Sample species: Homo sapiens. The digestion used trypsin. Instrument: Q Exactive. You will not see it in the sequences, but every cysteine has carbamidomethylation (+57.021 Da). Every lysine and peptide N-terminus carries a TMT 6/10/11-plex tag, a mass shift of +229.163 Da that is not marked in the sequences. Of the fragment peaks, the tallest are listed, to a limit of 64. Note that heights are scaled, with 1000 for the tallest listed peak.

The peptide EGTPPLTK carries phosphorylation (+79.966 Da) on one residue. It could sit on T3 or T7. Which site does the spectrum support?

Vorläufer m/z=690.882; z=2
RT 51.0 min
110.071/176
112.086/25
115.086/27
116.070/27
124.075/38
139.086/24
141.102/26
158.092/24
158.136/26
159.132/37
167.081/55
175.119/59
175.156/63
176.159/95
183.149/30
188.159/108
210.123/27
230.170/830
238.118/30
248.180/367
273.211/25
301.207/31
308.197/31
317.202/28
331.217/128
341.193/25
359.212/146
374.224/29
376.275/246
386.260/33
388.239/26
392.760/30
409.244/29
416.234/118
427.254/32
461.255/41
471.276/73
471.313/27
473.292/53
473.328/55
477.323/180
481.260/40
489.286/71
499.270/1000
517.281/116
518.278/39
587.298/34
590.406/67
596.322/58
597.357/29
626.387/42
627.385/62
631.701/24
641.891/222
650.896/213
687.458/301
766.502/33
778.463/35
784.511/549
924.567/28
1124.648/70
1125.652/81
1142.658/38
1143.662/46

y2 at 477.323, y4 at 687.458 and y5 at 784.511 can be explained by T3 but not by T7. Site assignment: T3 (EGT[Phospho]PPLTK).

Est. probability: 0.99
Peak identities: 499.27: b3-98, 230.17: whole tag, 784.51: y5, 687.46: y4, 376.28: y1, 641.89: parent-98^2, 477.32: y2, 359.21: b1, 331.22: a1, 416.23: b2, 590.41: y3, 596.32: b4-98, 766.50: y5-18, 308.20: PPL internal, 392.76: y5^2, 409.24: PPLT internal, 924.57: y7-98, 388.24: a2